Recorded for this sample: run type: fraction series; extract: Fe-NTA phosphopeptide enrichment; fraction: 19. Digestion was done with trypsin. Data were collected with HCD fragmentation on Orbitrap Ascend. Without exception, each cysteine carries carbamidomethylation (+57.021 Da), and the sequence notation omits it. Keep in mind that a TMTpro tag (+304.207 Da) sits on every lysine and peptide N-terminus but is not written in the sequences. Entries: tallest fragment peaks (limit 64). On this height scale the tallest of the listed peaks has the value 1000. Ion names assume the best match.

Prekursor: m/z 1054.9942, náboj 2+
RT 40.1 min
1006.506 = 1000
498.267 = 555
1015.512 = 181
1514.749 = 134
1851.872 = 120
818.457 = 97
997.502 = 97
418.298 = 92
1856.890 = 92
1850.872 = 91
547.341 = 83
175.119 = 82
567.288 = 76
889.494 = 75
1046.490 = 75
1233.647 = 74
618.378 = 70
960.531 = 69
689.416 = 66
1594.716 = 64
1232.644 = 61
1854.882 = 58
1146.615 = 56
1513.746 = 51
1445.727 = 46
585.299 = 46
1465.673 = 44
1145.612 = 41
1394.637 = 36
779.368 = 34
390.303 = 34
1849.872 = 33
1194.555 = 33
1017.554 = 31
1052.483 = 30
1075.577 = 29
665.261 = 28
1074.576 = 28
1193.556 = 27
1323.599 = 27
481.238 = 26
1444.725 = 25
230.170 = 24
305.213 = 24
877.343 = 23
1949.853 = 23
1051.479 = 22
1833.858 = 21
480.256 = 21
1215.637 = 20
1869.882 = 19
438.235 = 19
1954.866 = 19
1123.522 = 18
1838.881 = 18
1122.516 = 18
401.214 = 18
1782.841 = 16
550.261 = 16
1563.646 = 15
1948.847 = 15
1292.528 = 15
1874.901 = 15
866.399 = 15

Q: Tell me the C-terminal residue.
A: Arginine, R.

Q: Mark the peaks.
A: {"y1": 175.12, "y3": 401.21, "y4": 498.27, "y5": 665.26, "y7": 877.34, "b1": 418.30, "b2": 547.34, "b3": 618.38, "b4": 689.42, "b5": 818.46, "b6": 889.49, "b7": 960.53, "b8": 1017.55, "b9": 1074.58, "b10": 1145.61, "b11": 1232.64, "b13": 1444.73, "y4-H2O": 480.26, "y4-NH3": 481.24, "y5-H3PO4": 567.29, "y7-H3PO4": 779.37, "y8-H3PO4": 866.40, "y11-H3PO4": 1051.48, "y12-H3PO4": 1122.52, "y13-H3PO4": 1193.56, "b14-H3PO4": 1513.75, "a1": 390.30, "prec-NH3²⁺": 1046.49, "whole tag": 305.21, "b9 iso1": 1075.58, "y12-H3PO4 iso1": 1123.52, "b10 iso1": 1146.62, "y13-H3PO4 iso1": 1194.56, "b11 iso1": 1233.65}

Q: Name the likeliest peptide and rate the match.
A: LEAAEAAGGASPDS[+79.9663]PPER, 0.99

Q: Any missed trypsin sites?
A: None present.

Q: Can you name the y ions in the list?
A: y1, y3, y4, y5 and y7.

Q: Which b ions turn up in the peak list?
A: b1, b2, b3, b4, b5, b6, b7, b8, b9, b10, b11 and b13.